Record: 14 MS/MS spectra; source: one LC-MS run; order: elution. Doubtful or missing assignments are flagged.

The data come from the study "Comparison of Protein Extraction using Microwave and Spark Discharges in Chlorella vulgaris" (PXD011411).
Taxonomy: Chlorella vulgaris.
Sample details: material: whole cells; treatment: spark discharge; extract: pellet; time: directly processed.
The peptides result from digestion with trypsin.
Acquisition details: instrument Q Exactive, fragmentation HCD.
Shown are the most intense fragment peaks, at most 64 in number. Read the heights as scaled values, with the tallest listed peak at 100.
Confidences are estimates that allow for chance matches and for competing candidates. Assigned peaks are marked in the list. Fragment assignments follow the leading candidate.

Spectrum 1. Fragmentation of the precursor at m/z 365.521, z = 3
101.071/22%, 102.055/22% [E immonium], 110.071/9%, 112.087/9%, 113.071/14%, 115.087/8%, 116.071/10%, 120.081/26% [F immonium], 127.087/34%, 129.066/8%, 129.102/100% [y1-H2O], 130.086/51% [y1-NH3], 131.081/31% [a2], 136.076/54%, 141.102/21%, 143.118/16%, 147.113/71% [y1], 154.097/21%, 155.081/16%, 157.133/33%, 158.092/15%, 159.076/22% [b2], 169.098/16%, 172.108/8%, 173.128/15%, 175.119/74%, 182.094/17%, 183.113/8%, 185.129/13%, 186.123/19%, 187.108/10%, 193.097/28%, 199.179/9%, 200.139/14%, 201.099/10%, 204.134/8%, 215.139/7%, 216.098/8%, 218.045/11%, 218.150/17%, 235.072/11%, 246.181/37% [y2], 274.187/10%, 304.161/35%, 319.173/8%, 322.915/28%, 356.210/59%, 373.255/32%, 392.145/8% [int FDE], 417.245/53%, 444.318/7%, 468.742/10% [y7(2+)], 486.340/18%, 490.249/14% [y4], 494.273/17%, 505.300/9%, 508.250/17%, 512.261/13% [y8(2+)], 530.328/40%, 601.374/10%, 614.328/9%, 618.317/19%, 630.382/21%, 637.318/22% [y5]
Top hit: ASNK(+57.02)FDEVK
Est. probability: 50%
Other possibilities: (+57.02)-ASNKFDEVK, probability 25%
Positional isomers that this scan does not fully resolve.

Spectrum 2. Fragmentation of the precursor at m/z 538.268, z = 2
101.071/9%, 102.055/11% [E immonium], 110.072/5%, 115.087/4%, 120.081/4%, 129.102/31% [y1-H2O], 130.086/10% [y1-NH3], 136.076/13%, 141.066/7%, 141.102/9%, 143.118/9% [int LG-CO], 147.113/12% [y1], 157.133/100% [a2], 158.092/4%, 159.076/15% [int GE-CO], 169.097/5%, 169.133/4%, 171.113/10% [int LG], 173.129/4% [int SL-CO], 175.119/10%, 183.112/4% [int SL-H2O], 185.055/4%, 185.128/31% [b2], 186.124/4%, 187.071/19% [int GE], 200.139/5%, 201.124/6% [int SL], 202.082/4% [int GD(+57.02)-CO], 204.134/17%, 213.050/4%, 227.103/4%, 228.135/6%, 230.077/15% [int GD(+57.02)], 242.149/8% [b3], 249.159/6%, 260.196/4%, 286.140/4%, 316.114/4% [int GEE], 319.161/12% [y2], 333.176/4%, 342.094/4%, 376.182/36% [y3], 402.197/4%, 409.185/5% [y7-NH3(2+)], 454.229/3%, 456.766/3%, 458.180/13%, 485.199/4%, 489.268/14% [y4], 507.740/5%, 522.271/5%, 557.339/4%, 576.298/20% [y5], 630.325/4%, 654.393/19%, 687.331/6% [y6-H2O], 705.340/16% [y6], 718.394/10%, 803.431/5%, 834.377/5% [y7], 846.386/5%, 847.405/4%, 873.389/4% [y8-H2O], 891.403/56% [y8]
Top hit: ALGEESLGD(+57.02)K
Est. probability: 75%

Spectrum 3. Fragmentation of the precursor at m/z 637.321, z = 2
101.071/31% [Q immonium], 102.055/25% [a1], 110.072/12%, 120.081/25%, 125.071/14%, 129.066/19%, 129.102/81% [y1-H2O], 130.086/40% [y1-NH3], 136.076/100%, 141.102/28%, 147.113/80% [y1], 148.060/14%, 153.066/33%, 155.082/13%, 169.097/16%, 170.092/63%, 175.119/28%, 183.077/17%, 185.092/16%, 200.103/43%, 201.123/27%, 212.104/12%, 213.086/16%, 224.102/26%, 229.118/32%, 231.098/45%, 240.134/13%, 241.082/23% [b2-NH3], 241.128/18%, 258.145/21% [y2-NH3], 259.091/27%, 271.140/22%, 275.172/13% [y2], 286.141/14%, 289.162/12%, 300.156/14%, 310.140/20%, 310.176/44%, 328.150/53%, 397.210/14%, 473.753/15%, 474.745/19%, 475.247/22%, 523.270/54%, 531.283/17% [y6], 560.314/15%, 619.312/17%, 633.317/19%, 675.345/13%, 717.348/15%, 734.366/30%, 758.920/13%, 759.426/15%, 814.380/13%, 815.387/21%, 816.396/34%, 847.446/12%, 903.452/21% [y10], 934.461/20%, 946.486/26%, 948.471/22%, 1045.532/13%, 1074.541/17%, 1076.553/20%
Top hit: EQISDAVGAAGQK
Est. probability: 45%

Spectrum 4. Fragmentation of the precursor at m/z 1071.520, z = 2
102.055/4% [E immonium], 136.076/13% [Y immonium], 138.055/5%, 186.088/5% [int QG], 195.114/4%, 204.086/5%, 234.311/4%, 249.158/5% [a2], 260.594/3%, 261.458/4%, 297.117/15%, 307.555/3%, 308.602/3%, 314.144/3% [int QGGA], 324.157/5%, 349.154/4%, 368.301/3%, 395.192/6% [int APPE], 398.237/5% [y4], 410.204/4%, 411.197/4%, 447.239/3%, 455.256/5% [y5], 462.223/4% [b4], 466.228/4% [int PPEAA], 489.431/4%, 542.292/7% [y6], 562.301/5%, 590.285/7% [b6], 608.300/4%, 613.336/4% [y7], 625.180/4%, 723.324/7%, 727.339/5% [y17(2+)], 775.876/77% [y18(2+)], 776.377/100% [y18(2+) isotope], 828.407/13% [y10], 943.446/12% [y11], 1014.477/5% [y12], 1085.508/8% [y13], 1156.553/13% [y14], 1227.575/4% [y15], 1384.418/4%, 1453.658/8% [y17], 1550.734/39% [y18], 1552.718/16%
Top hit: LYQGGAPPEAAAADSGAASGPGPK at M+2
Est. probability: 99%
Formula: C92H142N26O33
Explained intensity: 76%
Stretches of unproven order: L1-G4, G5-A6, P8-E9, S15-A17, P21-K24

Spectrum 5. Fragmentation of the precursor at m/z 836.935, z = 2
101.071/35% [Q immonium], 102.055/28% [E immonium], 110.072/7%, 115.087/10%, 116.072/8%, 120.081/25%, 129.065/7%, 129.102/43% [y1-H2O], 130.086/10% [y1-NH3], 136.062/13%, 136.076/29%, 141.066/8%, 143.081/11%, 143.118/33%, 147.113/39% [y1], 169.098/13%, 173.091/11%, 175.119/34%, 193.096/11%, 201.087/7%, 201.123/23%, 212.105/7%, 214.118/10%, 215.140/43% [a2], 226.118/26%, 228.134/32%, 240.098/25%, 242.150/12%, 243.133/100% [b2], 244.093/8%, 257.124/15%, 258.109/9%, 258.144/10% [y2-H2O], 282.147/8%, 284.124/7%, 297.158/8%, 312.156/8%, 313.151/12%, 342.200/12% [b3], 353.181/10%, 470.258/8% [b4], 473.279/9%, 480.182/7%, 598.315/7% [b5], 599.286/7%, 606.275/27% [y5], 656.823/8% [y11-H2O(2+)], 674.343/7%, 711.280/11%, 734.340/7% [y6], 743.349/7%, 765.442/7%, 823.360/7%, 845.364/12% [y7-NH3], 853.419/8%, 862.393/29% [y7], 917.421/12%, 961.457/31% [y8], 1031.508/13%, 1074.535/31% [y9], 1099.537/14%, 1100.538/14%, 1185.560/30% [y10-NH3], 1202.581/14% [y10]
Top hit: LEVQQLVQQNESEK at M+1
Est. probability: 99%
Formula: C70H118N20O27
Explained intensity: 48%
Stretches of unproven order: L1-E2, N10-E13

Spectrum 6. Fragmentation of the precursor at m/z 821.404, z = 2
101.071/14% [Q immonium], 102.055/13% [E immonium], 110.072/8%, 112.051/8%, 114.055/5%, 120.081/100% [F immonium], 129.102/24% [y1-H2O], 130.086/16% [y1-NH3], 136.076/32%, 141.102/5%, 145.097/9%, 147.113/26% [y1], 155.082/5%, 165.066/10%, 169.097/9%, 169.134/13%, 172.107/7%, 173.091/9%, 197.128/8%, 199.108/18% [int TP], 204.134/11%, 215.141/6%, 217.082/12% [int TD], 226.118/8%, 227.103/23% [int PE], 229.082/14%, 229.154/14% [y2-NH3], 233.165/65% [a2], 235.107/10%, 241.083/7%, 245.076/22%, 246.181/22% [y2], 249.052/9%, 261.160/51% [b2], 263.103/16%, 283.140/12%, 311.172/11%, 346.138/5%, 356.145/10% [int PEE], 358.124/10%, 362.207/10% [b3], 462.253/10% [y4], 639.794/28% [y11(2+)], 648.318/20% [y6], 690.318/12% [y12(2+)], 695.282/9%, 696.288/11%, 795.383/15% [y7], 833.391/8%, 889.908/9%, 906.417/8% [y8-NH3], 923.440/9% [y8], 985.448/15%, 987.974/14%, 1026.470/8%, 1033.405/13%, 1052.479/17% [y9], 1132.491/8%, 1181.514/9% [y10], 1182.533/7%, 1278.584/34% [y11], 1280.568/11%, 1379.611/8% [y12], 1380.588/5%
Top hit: FLTPEEQFGETDVK at M+2
Est. probability: 90%
Formula: C74H110N16O26
Explained intensity: 60%
Stretches of unproven order: F1-L2, G9-E10, T11-D12

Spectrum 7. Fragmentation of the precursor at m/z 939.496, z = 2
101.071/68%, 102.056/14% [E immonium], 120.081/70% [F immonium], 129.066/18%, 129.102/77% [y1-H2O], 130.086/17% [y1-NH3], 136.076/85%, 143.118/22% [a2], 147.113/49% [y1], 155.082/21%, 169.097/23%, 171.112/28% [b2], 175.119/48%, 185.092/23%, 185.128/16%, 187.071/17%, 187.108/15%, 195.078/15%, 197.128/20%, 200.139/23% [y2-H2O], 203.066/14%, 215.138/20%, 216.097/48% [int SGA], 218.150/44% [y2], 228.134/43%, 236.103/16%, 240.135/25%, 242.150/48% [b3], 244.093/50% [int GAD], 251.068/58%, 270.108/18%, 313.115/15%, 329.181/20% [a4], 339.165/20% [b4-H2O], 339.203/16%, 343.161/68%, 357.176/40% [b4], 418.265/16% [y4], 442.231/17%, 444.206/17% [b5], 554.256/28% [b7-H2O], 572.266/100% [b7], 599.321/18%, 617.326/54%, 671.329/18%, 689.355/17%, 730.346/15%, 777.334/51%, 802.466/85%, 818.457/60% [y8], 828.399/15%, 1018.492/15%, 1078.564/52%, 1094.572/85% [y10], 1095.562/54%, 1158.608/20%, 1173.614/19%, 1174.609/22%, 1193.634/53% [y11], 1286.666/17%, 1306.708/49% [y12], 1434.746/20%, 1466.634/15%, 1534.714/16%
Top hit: LGADSGALVFEP(+15.99)SSLTVAK
Est. probability: 65%

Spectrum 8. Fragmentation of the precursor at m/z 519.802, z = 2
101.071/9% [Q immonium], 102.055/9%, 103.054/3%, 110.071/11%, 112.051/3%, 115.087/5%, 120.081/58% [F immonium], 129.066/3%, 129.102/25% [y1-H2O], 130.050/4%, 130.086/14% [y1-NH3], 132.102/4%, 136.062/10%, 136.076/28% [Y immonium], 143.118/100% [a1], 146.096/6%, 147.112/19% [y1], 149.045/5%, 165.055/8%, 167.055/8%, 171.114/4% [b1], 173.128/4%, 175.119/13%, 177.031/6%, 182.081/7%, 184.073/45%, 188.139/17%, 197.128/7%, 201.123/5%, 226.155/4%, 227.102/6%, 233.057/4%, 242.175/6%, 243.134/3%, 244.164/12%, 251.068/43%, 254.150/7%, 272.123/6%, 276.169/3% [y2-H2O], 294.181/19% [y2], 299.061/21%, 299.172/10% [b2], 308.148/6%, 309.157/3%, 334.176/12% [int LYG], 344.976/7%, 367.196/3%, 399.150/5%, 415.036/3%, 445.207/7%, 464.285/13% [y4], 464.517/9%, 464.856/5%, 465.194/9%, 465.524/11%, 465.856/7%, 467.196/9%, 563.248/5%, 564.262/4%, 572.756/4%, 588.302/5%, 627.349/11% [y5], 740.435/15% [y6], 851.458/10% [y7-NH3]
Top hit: (+57.02)-LQLYGLFK
Est. probability: 90%
Formula: C51H79N11O12
Explained intensity: 47%
Stretches of unproven order: G5-L6

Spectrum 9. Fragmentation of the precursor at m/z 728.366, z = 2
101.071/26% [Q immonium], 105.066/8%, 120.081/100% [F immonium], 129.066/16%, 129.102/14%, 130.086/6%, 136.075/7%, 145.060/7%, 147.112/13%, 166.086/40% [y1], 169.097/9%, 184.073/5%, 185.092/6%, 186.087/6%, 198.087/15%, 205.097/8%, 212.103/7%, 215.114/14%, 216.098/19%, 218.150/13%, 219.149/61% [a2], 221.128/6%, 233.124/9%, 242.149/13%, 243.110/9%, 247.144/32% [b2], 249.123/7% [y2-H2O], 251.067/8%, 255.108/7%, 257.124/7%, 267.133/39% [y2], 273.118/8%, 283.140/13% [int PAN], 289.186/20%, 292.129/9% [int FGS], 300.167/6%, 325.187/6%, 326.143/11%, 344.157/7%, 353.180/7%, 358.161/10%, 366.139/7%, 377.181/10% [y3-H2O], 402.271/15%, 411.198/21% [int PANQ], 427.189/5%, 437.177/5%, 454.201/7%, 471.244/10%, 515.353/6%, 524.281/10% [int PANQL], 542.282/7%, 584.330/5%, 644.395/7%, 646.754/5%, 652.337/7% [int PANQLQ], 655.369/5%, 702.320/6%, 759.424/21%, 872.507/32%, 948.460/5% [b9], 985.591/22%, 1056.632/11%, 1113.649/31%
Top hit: FVFGSPANQLQTF
Est. probability: 75%

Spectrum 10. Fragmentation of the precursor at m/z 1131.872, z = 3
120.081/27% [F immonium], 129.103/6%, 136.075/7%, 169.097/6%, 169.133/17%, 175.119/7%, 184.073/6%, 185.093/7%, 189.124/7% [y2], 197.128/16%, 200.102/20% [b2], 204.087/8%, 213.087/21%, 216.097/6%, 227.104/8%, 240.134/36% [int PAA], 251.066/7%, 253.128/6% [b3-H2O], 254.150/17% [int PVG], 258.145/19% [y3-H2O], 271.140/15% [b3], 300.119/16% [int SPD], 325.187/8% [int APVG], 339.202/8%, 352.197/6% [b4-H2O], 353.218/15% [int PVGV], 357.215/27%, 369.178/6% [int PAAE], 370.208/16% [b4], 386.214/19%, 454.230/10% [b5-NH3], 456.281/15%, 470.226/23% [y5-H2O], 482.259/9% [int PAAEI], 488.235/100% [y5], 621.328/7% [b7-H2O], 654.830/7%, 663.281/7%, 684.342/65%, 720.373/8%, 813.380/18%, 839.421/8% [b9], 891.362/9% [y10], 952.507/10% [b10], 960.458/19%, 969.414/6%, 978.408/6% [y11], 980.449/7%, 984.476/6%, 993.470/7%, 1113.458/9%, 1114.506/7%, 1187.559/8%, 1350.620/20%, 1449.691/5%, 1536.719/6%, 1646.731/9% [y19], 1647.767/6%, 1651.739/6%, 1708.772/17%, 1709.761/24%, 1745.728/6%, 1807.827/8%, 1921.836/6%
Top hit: QAAVTPAAEISNTAFDSAPVGVSAASSGSDGSPDSGL at M+2
Est. probability: 85%
Formula: C141H223N39O58
Explained intensity: 46%
Stretches of unproven order: Q1-A2, T5-E9, S11-A18, P19-S26, G28-S32, P33-S35, G36-L37

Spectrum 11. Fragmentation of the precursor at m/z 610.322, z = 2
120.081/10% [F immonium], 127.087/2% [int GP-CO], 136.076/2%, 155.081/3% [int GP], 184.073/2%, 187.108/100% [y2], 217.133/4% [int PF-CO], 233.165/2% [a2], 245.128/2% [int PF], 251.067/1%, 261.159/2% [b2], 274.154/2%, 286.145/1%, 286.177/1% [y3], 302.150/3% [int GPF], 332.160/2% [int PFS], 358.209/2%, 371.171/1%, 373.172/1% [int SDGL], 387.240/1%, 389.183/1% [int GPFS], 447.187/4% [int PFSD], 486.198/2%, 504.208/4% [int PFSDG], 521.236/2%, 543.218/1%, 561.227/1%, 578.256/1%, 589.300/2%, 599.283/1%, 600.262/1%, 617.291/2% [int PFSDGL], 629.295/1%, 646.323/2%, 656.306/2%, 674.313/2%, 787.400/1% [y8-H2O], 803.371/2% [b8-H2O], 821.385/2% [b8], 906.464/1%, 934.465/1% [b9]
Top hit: FLGPFSDGLVPA
Est. probability: 55%

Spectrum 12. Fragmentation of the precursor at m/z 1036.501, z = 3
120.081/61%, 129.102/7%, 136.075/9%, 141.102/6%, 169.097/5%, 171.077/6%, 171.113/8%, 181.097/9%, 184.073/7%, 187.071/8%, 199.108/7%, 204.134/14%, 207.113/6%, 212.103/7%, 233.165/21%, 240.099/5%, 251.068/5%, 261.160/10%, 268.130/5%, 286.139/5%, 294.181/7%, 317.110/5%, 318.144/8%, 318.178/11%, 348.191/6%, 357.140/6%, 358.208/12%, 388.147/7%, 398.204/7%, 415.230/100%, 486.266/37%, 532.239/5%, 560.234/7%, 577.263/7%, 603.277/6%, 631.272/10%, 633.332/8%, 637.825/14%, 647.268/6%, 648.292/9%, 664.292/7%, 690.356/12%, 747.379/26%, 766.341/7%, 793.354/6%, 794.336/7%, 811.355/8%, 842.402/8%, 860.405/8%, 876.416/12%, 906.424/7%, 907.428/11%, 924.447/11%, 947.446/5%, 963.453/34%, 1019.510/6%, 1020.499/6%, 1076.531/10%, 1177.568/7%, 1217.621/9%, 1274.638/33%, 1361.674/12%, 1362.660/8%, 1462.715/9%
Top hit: unidentified

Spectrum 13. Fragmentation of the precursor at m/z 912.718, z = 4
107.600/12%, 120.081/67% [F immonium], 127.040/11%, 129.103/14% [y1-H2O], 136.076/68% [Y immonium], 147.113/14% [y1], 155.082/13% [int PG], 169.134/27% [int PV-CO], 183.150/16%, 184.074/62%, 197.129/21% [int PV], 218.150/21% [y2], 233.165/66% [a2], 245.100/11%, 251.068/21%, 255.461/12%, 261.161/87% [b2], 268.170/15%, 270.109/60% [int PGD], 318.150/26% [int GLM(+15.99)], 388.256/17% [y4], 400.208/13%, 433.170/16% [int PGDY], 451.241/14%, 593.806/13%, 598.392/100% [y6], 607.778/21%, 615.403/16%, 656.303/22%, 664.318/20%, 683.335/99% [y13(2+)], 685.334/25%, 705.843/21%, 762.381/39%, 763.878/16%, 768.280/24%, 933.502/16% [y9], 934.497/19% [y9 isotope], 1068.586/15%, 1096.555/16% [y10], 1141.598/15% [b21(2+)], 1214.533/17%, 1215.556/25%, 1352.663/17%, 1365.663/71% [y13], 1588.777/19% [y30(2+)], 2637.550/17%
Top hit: LFLPGGLM(+15.99)DRDEINPVLNGTLPGDYGYDPLGLAK at M+1
Est. probability: 75%
Other possibilities: LFLP(+15.99)GGLMDRDEINPVLNGTLPGDYGYDPLGLAK at M+1, probability 10%
Positional isomers that this scan does not fully resolve.

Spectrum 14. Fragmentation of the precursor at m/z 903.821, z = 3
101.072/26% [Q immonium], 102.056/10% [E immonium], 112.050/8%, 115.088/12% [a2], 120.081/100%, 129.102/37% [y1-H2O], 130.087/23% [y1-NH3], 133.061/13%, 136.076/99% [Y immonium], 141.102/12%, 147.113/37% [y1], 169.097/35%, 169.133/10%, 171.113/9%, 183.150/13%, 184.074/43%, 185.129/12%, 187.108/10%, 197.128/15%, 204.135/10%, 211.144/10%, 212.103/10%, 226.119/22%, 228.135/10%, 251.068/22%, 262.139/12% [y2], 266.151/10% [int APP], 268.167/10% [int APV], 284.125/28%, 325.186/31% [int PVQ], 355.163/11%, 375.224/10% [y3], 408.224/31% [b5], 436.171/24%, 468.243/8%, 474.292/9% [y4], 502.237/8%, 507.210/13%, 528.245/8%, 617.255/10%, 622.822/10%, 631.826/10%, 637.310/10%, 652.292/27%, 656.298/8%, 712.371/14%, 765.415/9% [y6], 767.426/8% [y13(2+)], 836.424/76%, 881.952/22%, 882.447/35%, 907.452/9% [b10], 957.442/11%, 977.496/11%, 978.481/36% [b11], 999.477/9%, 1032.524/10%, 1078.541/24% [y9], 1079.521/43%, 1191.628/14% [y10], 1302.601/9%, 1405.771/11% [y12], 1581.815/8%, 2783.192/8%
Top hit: AAPPAAEADLAPVQTLINQAYQVIDK at M+2
Est. probability: 90%
Formula: C121H195N31O39
Explained intensity: 37%
Stretches of unproven order: A1-A5, A6-L10, P12-V13, T15-L16, N18-A20, Y21-Q22